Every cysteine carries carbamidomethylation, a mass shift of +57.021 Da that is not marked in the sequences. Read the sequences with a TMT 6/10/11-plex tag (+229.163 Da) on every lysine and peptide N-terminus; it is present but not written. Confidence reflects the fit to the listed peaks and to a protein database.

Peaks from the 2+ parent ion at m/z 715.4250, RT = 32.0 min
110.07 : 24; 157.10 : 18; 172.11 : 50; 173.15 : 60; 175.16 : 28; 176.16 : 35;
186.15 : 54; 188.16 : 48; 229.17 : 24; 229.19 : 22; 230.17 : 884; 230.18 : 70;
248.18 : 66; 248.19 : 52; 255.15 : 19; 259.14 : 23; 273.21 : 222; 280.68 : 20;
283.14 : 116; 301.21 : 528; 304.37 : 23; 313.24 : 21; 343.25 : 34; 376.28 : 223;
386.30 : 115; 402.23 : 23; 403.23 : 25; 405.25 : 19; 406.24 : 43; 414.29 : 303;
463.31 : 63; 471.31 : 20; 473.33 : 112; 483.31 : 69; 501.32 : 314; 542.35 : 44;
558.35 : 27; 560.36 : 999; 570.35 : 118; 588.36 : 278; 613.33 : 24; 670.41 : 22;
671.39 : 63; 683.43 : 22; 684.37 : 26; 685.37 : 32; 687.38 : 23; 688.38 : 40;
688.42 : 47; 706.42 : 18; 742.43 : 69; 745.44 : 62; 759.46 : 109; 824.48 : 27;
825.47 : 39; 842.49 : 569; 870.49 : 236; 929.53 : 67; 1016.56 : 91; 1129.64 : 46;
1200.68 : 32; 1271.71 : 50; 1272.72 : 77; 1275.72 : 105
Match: ALSSPGQPSK, probability 99%
Modified residues: only the fixed ones; Theoretical neutral mass: 1428.8342 Da; Mass error: +0.9 ppm; Matched intensity: 81%; Taxon: Homo sapiens; Residues whose order the peaks leave open: none
Identified fragments: [(230.17, "cleaved tag"), (273.21, "a(1)"), (283.14, "PGQ internal"), (301.21, "b(1)"), (376.28, "y(1)"), (386.30, "a(2)"), (414.29, "b(2)"), (463.31, "y(2)"), (473.33, "a(3)"), (483.31, "b(3)-H2O"), (501.32, "b(3)"), (542.35, "y(3)-H2O"), (560.36, "y(3)"), (570.35, "b(4)-H2O"), (588.36, "b(4)"), (670.41, "y(4)-H2O"), (671.39, "y(4)-NH3"), (688.42, "y(4)"), (706.42, "parent-H2O++"), (742.43, "b(6)"), (745.44, "y(5)"), (824.48, "y(6)-H2O"), (825.47, "y(6)-NH3"), (842.49, "y(6)"), (870.49, "b(7)"), (929.53, "y(7)"), (1016.56, "y(8)"), (1129.64, "y(9)")]

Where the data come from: Source organism: Homo sapiens. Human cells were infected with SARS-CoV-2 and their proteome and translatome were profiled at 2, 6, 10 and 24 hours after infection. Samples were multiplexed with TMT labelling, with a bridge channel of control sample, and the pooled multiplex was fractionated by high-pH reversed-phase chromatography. Experimental condition: run type: fraction series; material: cells; fraction: 6. Proteins were subjected to digestion with trypsin. MS2 spectra: HCD, acquired on Q Exactive HF.